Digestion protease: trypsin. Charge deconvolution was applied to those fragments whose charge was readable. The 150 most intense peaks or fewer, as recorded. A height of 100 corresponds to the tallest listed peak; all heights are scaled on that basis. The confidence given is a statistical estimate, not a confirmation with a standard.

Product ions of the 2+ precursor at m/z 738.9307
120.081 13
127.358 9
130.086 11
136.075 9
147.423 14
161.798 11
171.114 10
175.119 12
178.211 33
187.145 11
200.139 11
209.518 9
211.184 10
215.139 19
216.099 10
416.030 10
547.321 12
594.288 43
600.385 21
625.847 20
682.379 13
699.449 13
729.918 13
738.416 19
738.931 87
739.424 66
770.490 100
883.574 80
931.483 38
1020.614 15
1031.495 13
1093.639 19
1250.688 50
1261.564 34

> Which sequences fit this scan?
IIDDHLAVQAIIR
Confidence in the match: 0.99

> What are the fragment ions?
[(171.114, "internal-AV"), (175.119, "y1"), (594.288, "b5"), (600.385, "y5"), (625.847, "y11++"), (699.449, "y6"), (738.931, "prec++"), (770.490, "y7"), (883.574, "y8"), (1250.688, "y11")]